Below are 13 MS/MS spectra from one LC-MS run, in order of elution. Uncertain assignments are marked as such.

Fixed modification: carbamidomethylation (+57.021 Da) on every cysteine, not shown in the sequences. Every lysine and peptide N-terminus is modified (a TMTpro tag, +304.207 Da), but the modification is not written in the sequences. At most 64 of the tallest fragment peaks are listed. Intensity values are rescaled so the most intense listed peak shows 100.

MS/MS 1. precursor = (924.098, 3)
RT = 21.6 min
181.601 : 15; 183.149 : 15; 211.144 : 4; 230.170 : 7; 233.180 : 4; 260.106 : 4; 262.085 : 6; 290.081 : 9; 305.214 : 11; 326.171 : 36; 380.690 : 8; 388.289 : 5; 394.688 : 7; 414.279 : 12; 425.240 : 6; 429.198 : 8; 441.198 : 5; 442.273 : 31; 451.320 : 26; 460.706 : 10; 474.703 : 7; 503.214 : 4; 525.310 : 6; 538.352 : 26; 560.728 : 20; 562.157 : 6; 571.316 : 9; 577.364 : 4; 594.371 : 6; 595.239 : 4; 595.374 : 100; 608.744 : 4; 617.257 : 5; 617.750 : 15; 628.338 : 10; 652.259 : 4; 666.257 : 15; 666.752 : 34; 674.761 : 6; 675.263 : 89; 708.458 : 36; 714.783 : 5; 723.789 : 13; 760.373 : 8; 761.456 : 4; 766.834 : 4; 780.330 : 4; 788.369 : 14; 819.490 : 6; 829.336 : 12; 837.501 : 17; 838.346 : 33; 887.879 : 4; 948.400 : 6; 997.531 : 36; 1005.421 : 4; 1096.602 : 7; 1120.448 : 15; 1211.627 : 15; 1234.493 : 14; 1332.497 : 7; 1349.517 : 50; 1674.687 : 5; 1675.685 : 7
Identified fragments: y1 +K (451.320) | y2 +S (538.352) | y3 +G (595.374) | y4 +I (708.458) | y5 +E (837.501) | y6 +C (997.531) | y7 +V (1096.602) | y8 +D (1211.627) | b1 +H (442.273) | b2 +T(+27.99) (571.316) | b3 +G (628.338) | b4 +C (788.369) | b4^2 (394.688) | b5 +C (948.400) | b5^2 (474.703) | b6 +G (1005.421) | b6^2 (503.214) | b7 +D (1120.448) | b7^2 (560.728) | b8 +N (1234.493) | b8^2 (617.750) | b9 +D (1349.517) | b9^2 (675.263) | b10^2 +P (723.789) | b11^2 +I (780.330) | b12 +D (1674.687) | y3-18 (577.364) | y5-18 (819.490) | b8-18^2 (608.744) | b9-17 (1332.497) | b9-18^2 (666.257) | b9-17^2 (666.752) | b10-18^2 (714.783) | b12-17^2 (829.336) | a1 (414.279) | a4 (760.373) | internal PI-28 (183.149) | internal PI (211.144) | internal VC (260.106) | internal CE-28 (262.085) | internal CE (290.081) | internal DPI (326.171) | internal PIDV (425.240) | internal DPID (441.198) | whole tag (305.214) | b12 M+1 (1675.685)
Possible identities:
- HT(+27.99)GCCGDNDPIDVCEIGSK - 0.90
Bonds covered: 18 of 18 | Protein: Inorganic pyrophosphatase (Ppa1, Q9D819) | Location: 110-128 | Species: Mus musculus | Stretches of unproven order: none

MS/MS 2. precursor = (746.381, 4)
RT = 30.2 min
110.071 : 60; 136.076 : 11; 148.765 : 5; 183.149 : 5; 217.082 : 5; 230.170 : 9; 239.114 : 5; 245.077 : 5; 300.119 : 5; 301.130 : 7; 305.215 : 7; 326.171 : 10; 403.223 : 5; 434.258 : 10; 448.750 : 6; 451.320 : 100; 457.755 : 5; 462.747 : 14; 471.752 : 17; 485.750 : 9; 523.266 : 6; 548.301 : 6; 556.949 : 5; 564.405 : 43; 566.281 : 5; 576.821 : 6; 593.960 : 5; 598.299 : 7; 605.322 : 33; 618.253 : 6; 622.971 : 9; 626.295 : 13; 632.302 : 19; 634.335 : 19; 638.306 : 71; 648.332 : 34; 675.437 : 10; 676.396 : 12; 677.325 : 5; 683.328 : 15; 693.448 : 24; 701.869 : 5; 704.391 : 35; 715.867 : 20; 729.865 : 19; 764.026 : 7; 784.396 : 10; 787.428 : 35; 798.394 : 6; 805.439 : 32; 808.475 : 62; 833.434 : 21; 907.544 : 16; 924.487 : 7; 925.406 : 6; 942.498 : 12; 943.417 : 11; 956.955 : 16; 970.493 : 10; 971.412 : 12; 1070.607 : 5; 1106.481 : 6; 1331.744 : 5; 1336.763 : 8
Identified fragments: y1 +K (451.320) | y2 +I (564.405) | y3 +E (693.448) | y4 +D (808.475) | y5 +V (907.544) | y6 +Y (1070.607) | b1 +E (434.258) | b2 +N (548.301) | b3 +G (605.322) | b4 +V (704.391) | b5 +T (805.439) | b6 +H (942.498) | b6^2 (471.752) | b8^2 +PI (576.821) | b9^2 +D (634.335) | b10^2 +Y (715.867) | b11^2 +H (784.396) | b11^3 (523.266) | b12^3 +T(+27.99) (566.281) | b14^2 +TD (956.955) | b14^3 (638.306) | b17^3 +YVD (764.026) | y3-18 (675.437) | b5-18 (787.428) | b6-18 (924.487) | b6-18^2 (462.747) | a4 (676.396) | internal TD (217.082) | internal TH (239.114) | internal DE (245.077) | internal YH (301.130) | internal PID (326.171) | internal PIDYH (626.295) | immonium H (110.071) | immonium Y (136.076) | whole tag (305.215)
Possible identities:
- ENGVTHPIDYHT(+27.99)TDYVDEIK - 0.45
- ENGVTHPIDYHTT(+27.99)DYVDEIK - 0.45
Protein: Synaptic vesicle membrane protein VAT-1 homolog (Vat1, Q62465) | Location: 244-263 | Species: Mus musculus

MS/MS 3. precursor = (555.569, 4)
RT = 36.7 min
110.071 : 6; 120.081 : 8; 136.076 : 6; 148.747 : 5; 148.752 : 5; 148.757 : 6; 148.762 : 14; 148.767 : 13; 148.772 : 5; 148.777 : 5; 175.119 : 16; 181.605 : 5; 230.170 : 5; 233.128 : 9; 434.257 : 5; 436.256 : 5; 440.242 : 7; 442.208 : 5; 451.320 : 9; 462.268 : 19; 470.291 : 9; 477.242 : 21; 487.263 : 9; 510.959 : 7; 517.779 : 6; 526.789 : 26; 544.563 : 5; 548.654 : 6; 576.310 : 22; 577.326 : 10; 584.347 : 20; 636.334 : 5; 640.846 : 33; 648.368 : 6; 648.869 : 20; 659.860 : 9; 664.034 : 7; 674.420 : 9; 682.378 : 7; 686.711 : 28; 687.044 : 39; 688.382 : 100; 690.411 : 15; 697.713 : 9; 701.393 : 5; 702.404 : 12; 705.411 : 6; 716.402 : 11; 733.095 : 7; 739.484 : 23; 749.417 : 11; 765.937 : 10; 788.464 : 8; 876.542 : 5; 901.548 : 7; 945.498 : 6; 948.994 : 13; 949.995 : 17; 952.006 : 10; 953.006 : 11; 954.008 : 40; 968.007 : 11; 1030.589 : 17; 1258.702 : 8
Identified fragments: y1 +R (175.119) | y5 (477.242) | y6 +V (576.310) | y8 +VL (788.464) | y9 +I (901.548) | y10^2 +E(+21.98) (526.789) | y12^2 +ID (640.846) | b3^2 +KSD (470.291) | b5^2 +ID (584.347) | b6^2 +E(+21.98) (659.860) | b7^2 +I (716.402) | b8^2 +V (765.937) | y10-18^2 (517.779)
Possible identities:
- KSDIDEIVLVGGSTR with a sodium ion in place of a proton (+21.982 Da) (unlocalised) - 0.90
Protein: Endoplasmic reticulum chaperone BiP (Hspa5, P20029) | Location: 354-368 | Species: Mus musculus

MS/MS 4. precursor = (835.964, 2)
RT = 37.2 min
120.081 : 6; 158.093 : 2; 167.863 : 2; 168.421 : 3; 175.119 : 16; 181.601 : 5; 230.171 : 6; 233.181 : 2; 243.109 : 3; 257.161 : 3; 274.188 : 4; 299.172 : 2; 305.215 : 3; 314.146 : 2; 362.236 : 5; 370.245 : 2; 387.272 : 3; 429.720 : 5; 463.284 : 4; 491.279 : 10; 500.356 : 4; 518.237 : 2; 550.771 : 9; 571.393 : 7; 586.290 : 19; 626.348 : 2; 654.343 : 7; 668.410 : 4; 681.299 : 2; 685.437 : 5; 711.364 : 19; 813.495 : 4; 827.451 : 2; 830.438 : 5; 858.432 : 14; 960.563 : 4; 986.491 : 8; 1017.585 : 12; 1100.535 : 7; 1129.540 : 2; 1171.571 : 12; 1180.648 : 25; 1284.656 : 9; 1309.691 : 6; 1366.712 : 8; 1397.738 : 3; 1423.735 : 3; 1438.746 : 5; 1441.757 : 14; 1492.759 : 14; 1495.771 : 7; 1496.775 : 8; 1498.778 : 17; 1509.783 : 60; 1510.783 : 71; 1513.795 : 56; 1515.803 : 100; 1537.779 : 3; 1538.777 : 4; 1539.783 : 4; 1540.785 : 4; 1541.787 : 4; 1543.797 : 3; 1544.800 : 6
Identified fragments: y1 +R (175.119) | y2 +V (274.188) | y3 +I (387.272) | y4 +L (500.356) | y5 +A (571.393) | y6 +N (685.437) | y7 +Q (813.495) | y8 +F (960.563) | y9 +G (1017.585) | y10 +Y (1180.648) | y11 +E (1309.691) | b1 +G (362.236) | b2 +E (491.279) | b3 +Y (654.343) | b4 +G (711.364) | b5 +F (858.432) | b6 +Q (986.491) | b7 +N (1100.535) | b8 +A (1171.571) | b9 +L (1284.656) | b10 +I (1397.738) | y1-17 (158.093) | y2-17 (257.161) | y3-17 (370.245) | y6-17 (668.410) | a2 (463.284) | a3 (626.348) | a5 (830.438) | precursor-17^2 (827.451) | internal NAL (299.172) | internal QNA (314.146) | immonium F (120.081) | whole tag (305.215)
Possible identities:
- GEYGFQNALIVR - 0.85
- GEYGFQNAILVR - 0.15
Bonds covered: 11 of 11 | Stretches of unproven order: none

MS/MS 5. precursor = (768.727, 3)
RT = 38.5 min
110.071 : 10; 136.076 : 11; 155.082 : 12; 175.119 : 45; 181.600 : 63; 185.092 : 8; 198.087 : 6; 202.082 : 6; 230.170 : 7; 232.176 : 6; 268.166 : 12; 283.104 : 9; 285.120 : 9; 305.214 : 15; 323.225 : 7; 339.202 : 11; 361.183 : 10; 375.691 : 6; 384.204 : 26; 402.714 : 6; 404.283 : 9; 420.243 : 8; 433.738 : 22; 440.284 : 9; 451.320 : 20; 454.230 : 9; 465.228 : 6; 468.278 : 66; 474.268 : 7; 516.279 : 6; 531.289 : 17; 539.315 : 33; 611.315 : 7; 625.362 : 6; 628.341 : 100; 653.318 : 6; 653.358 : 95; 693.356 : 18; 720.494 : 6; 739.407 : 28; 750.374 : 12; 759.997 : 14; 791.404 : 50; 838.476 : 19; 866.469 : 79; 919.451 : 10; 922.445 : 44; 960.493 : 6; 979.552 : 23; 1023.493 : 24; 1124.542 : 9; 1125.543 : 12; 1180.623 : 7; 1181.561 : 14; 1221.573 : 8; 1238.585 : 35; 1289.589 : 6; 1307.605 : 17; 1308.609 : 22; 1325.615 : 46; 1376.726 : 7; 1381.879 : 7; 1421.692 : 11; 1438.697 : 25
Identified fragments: y1 +R (175.119) | y3 +AD (361.183) | y4 +I (474.268) | y5 +G (531.289) | y6 +P (628.341) | y7 +Y (791.404) | y8 +M (922.445) | y9 +T (1023.493) | y10 +T (1124.542) | y11 +G (1181.561) | y12 +G (1238.585) | y13 +S (1325.615) | y14 +L (1438.697) | b1 +Y (468.278) | b2 +A (539.315) | b3 +N (653.358) | b5 +NV (866.469) | b6 +L (979.552) | b9 +SGG (1180.623) | y6-17 (611.315) | y13-18 (1307.605) | b4-17 (750.374) | a1 (440.284) | a3 (625.362) | a5 (838.476) | internal PG (155.082) | internal SGG (202.082) | internal PGI (268.166) | internal PGIA (339.202) | internal PGIAD (454.230) | immonium Y (136.076) | whole tag (305.214) | y10 M+1 (1125.543) | y13-18 M+1 (1308.609)
Possible identities:
- YANNVLSGGTTMYPGIADR - 0.99
Bonds covered: 16 of 18 | Stretches of unproven order: N4-V5, A17-D18

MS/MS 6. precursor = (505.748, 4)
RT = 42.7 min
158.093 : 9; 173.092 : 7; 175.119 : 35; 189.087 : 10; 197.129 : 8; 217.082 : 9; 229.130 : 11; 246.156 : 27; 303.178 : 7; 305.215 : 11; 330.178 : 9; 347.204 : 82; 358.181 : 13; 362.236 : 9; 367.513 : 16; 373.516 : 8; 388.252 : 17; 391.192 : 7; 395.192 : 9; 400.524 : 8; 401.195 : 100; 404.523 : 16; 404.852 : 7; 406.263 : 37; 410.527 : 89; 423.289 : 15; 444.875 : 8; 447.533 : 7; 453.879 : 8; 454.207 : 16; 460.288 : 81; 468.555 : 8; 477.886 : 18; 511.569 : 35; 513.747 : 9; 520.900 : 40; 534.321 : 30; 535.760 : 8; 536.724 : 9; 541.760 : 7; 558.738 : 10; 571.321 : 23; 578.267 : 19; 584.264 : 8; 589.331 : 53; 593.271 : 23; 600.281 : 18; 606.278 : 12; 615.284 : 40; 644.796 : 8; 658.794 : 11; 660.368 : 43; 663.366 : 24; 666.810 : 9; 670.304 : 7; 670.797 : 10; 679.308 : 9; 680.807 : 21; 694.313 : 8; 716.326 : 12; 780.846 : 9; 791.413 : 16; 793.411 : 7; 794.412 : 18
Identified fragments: y1 +R (175.119) | y2 +A (246.156) | y3 +T (347.204) | y4 +L (460.288) | y5 +E (589.331) | y6 +A (660.368) | y10^2 (558.738) | y11^2 +L (615.284) | y12^2 +Q (679.308) | b1 +T (406.263) | b2 +Q (534.321) | b3 +E (663.366) | y1-17 (158.093) | y2-17 (229.130) | y3-17 (330.178) | y5-18 (571.321) | y11-18^2 (606.278) | y12-18^2 (670.304) | y12-17^2 (670.797) | internal TA (173.092) | whole tag (305.215)
Possible identities:
- TQEQLASEMAELTAR with a calcium ion in place of two protons (+37.947 Da); the site is not settled - 0.90
Protein: Moesin (Msn, P26041) | Location: 413-427 | Species: Mus musculus

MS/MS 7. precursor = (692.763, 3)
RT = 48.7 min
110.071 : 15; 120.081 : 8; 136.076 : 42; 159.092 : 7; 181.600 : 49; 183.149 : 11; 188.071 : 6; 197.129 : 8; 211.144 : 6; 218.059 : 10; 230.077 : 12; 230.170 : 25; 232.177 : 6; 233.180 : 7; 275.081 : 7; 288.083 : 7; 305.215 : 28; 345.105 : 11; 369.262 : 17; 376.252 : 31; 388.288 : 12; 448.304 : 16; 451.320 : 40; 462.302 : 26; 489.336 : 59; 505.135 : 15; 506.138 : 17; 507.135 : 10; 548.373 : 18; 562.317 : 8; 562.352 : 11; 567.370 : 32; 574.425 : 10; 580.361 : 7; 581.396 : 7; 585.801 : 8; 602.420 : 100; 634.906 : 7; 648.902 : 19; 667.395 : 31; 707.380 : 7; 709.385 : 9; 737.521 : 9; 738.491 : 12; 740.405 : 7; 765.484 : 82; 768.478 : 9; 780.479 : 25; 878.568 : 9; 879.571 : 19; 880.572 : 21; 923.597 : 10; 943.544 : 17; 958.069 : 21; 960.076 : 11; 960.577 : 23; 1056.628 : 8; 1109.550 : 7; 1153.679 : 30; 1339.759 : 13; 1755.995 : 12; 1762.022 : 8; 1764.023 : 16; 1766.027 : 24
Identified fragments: y1 +K (451.320) | y2 +T(+27.99) (580.361) | y3 +S (667.395) | y4 +L (780.479) | y5 +Y (943.544) | y6 +L (1056.628) | y7 +P (1153.679) | y8 +W (1339.759) | b1 +K (737.521) | b1^2 (369.262) | b2 +W (923.597) | b2^2 (462.302) | b4^2 +PL (567.370) | b5^2 +Y (648.902) | y2-18 (562.352) | immonium Y (136.076) | immonium W (159.092) | whole tag (305.215)
Possible identities:
- KWPLYLST(+27.99)K - 0.90
Bonds covered: 8 of 8 | Protein: Isocitrate dehydrogenase [NADP], mitochondrial (Idh2, P54071) | Location: 243-251 | Species: Mus musculus | Stretches of unproven order: none

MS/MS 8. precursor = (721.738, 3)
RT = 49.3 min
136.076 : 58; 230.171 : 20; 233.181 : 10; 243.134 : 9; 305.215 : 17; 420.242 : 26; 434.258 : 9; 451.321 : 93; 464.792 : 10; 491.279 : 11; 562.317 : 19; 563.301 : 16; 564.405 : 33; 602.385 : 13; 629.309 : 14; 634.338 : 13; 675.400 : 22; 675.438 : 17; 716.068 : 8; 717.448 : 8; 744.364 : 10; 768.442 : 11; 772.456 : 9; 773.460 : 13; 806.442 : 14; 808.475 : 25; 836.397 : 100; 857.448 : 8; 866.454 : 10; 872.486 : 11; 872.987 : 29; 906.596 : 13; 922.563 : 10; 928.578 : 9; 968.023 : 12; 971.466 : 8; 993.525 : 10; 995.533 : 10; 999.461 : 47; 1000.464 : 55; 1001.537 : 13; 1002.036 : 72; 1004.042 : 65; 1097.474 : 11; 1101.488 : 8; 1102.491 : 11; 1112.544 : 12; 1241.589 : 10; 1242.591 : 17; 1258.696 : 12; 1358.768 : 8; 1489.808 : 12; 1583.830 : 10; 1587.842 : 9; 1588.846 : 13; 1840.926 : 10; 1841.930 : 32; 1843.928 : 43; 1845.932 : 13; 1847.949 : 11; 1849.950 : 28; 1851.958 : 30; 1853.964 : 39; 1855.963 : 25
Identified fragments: y1 +K (451.321) | y2 +L (564.405) | y6 (906.596) | y9 +TND(+21.98) (1258.696) | y14^2 (872.486) | b1 +D (420.242) | b2 +A (491.279) | b3 +A (562.317) | b4 +L (675.400) | b5 +M (806.442) | precursor-17^3 (716.068) | whole tag (305.215)
Possible identities:
- DAALMVTNDGATILK plus a sodium ion in place of a proton (+21.982 Da), site not determined - 0.90
Protein: T-complex protein 1 subunit beta (Cct2, P80314) | Location: 58-72 | Species: Mus musculus

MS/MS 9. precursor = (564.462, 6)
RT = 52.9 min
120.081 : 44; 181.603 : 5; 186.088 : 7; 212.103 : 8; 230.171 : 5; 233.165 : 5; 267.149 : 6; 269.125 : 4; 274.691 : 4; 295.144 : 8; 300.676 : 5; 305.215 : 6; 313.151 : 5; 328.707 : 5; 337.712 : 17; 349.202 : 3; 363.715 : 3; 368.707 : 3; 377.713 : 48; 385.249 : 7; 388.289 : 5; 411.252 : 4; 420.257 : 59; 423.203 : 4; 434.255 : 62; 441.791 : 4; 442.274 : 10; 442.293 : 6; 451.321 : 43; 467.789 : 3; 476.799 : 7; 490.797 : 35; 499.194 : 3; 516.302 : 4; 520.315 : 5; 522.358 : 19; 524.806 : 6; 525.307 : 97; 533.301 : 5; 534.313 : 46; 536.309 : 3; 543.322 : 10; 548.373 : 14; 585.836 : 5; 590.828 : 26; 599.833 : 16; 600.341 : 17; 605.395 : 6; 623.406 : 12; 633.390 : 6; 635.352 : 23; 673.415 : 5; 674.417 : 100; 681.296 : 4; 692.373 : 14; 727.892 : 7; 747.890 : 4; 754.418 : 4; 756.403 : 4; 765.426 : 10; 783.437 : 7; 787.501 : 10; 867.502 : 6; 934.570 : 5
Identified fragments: -
Possible identities: unassigned

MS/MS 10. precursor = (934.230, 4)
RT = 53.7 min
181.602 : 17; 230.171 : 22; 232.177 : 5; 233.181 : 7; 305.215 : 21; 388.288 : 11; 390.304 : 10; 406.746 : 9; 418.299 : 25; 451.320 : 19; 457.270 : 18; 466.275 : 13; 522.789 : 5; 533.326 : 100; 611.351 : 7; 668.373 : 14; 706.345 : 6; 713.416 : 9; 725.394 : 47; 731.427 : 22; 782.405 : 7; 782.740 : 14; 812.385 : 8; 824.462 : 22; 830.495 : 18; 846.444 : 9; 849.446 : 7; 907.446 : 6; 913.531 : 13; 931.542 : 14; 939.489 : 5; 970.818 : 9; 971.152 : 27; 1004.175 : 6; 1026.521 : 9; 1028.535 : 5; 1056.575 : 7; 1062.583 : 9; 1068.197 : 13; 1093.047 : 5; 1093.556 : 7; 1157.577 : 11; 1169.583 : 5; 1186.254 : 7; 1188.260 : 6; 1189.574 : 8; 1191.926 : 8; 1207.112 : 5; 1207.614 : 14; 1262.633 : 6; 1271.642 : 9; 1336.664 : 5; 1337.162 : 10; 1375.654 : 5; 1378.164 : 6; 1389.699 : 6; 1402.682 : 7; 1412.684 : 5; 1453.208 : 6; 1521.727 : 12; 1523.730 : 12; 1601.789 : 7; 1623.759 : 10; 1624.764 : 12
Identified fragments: y1 +K (451.320) | y2 +C (611.351) | y3 +G (668.373) | y4 +G (725.394) | y5 +V (824.462) | y6 +D (939.489) | y7 +S (1026.521) | y10 +VTY (1389.699) | y12 +PD(+21.98) (1623.759) | y12^2 (812.385) | y13^2 +K (1028.535) | y14^2 +E (1093.047) | y15^2 +E (1157.577) | y16^2 +V (1207.112) | y18^2 +MQ (1336.664) | b1 +I (418.299) | b2 +D (533.326) | b4 +PT (731.427) | b5 +V (830.495) | b6 +T (931.542) | b7 +M (1062.583) | y17-17^2 (1262.633) | b4-18 (713.416) | b6-18 (913.531) | a1 (390.304) | whole tag (305.215) | y14^2 M+1 (1093.556) | y16^2 M+1 (1207.614) | y18^2 M+1 (1337.162) | y12 M+1 (1624.764)
Possible identities:
- IDPTVTMMQVEEKPDVTYSDVGGCK and a sodium ion in place of a proton (+21.982 Da), position not fixed by the fragments - 0.90
Protein: 26S proteasome regulatory subunit 7 (Psmc2, P46471) | Location: 157-181 | Species: Mus musculus

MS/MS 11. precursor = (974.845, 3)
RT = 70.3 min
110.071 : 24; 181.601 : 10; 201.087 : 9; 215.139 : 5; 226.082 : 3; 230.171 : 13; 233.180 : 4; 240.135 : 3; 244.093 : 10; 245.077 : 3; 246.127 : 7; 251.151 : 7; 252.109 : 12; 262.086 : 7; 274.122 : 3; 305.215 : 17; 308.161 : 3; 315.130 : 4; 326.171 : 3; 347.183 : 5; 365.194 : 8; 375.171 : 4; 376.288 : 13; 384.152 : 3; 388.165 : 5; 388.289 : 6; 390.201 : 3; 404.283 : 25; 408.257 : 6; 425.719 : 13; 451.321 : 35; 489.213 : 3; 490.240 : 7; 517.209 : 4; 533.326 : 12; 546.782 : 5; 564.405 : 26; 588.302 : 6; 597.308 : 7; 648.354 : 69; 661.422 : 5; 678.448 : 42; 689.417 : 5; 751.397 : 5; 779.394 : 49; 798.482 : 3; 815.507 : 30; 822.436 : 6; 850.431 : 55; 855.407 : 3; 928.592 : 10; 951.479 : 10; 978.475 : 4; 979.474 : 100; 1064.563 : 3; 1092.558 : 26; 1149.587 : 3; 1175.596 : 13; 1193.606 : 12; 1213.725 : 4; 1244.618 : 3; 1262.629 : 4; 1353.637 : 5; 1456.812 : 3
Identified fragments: y1 +K (451.321) | y2 +L (564.405) | y3 +N (678.448) | y4 +H (815.507) | y4^2 (408.257) | y5 +L (928.592) | y8 +AS(+27.99)V (1213.725) | y10 +NE (1456.812) | b1 +V (404.283) | b2 +E (533.326) | b3 +D (648.354) | b4 +M (779.394) | b5 +A (850.431) | b6 +E (979.474) | b7 +L (1092.558) | b8 +T (1193.606) | b9 +C (1353.637) | y3-17 (661.422) | y4-17 (798.482) | b8-18 (1175.596) | a1 (376.288) | a4 (751.397) | a5 (822.436) | a6 (951.479) | a7 (1064.563) | internal AE (201.087) | internal LT (215.139) | internal NE-18 (226.082) | internal NE (244.093) | internal ED (245.077) | internal CL-28 (246.127) | internal LH (251.151) | internal HN (252.109) | internal TC (262.086) | internal CL (274.122) | internal NEA (315.130) | internal LHN (365.194) | internal LTC (375.171) | internal CLN (388.165) | internal TCLN (489.213) | internal CLNE (517.209) | immonium H (110.071) | whole tag (305.215)
Possible identities:
- VEDMAELTCLNEAS(+27.99)VLHNLK - 0.85
Bonds covered: 16 of 19 | Stretches of unproven order: N11-E12, A13-V15

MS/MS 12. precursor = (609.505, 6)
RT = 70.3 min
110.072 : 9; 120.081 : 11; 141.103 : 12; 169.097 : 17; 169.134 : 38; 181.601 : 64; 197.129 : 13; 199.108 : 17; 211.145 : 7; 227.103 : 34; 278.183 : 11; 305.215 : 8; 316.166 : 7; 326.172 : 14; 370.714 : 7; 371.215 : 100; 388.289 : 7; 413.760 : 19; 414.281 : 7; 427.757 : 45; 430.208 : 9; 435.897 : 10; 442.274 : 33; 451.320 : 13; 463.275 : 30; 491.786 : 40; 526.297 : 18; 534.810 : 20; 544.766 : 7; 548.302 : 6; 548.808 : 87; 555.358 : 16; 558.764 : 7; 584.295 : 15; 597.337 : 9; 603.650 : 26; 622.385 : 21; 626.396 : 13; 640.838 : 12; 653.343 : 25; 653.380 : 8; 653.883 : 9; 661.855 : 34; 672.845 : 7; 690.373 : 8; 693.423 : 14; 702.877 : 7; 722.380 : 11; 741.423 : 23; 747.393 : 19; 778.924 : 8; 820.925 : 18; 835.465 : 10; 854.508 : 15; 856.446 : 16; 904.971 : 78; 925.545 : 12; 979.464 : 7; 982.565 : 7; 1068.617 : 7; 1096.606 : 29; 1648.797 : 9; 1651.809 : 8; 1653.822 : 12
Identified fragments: -
Possible identities: not identified

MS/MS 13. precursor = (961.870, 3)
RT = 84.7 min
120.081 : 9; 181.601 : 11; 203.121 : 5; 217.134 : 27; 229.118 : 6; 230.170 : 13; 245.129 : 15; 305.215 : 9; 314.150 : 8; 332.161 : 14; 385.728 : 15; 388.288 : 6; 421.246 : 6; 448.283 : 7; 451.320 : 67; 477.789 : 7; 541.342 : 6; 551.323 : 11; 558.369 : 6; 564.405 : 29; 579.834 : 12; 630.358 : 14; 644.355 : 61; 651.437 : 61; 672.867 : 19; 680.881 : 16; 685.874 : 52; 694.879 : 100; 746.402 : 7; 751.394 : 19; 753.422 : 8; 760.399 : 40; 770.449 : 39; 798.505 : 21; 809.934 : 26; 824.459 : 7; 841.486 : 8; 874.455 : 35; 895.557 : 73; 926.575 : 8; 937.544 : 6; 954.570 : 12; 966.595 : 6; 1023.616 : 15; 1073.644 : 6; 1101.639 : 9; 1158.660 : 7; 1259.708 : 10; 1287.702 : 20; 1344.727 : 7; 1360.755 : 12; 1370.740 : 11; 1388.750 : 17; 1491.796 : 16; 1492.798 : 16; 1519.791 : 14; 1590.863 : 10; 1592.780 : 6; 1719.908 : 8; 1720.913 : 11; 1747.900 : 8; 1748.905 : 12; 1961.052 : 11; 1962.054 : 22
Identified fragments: y1 +K (451.320) | y2 +L (564.405) | y3 +S (651.437) | y4 +F (798.505) | y5 +P (895.557) | y5^2 (448.283) | y6 +A (966.595) | y7 +G (1023.616) | b2 +PR (558.369) | b4 +PD (770.449) | b4^2 (385.728) | b5 +A (841.486) | b5^2 (421.246) | b6 +I (954.570) | b6^2 (477.789) | b7 +F (1101.639) | b7^2 (551.323) | b8 +G (1158.660) | b8^2 (579.834) | b9 +E (1287.702) | b9^2 (644.355) | b10 +T (1388.750) | b10^2 (694.879) | b11 +M (1519.791) | b11^2 (760.399) | b12^2 +V (809.934) | b13 +E (1747.900) | b13^2 (874.455) | b2-17 (541.342) | b4-17 (753.422) | b5-17 (824.459) | b6-17 (937.544) | b10-18 (1370.740) | b10-18^2 (685.874) | b11-18^2 (751.394) | a6 (926.575) | a7 (1073.644) | a9 (1259.708) | a10 (1360.755) | a11 (1491.796) | a13 (1719.908) | internal PF-28 (217.134) | internal VE (229.118) | internal PF (245.129) | internal PFS-18 (314.150) | internal PFS (332.161) | immonium F (120.081) | whole tag (305.215) | a11 M+1 (1492.798) | a13 M+1 (1720.913) | b13 M+1 (1748.905)
Possible identities:
- PRPDAIFGETMVELGAPFSLK - 0.98
Bonds covered: 18 of 20 | Protein: Prostaglandin G/H synthase 2 (Ptgs2, Q05769) | Location: 498-518 | Species: Mus musculus | Stretches of unproven order: P1-R2, P3-D4

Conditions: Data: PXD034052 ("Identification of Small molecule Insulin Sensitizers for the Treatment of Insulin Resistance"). Source organism: Mus musculus. Experimental condition: multiplex: pooled TMTpro-16plex channels of mixed experimental conditions. Digestion of the proteins employed trypsin. Tandem mass spectra were obtained on Orbitrap Eclipse by means of HCD fragmentation.